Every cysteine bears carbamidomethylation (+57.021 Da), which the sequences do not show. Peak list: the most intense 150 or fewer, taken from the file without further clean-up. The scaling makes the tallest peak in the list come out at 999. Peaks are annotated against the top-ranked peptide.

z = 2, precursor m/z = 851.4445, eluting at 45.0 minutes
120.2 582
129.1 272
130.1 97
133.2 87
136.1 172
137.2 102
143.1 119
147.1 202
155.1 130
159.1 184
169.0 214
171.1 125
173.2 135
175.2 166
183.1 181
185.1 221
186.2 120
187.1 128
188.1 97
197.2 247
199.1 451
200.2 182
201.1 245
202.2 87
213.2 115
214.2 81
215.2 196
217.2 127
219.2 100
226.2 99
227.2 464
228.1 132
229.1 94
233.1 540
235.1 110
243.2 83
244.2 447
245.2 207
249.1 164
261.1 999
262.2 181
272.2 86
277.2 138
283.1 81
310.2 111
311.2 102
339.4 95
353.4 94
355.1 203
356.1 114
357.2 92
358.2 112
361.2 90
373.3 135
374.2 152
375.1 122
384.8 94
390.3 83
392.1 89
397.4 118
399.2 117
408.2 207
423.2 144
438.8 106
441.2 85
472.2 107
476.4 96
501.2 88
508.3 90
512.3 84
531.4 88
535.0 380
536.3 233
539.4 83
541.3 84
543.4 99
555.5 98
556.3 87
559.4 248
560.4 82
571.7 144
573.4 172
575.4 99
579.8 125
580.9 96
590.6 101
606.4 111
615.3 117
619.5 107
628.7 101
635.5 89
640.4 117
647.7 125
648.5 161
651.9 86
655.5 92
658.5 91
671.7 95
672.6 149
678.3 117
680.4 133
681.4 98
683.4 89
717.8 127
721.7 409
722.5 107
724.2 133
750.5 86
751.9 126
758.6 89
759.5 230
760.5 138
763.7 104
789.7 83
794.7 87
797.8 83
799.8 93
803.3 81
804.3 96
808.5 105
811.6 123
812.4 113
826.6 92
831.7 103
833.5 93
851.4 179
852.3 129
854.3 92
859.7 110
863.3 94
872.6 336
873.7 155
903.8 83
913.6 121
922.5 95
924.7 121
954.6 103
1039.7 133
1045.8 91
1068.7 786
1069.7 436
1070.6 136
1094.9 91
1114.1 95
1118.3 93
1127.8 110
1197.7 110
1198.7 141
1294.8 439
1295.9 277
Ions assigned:
y1 +K 147.1
y2 +P 244.2
y3 +E 373.3
y4 +V 472.2
y5 +S 559.4
y6 +I 672.6
y7 +S 759.5
y8 +I 872.6
y10 +PV 1068.7
y10^2 535.0
y11 +E 1197.7
y12 +P 1294.8
y13^2 +F 721.7
b2 +ME 261.1
b3 +F 408.2
y2-H2O 226.2
b2-H2O 243.2
b3-H2O 390.3
a2 233.1
a5 606.4
immonium F 120.2
y5+i 560.4
y7+i 760.5
y8+i 873.7
y10+i 1069.7
y12+i 1295.9
Possible peptides:
1. MEFPEPVISISVEPK (very strong, 99%)
Calculated mass: 1700.8695 Da; Precursor error: +2.9 ppm; Bonds covered: 12 of 14; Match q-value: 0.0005; Source protein: Elongation factor G (fusA, P57593); Neutral mass: 1700.874 Da

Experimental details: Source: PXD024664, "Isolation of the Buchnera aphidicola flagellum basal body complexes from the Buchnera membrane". The analysed material came from Buchnera aphidicola str. APS (Acyrthosiphon pisum). The sample: strain: APS (symbiont of Acyrthosiphon pisum); material: Buchnera cells isolated from pea aphids; host: Acyrthosiphon pisum line LSR1, 4th instar. Enzymatic digestion was performed using trypsin. Recorded on Orbitrap Fusion. Low-resolution MS/MS; allow 0.5 m/z on fragment masses.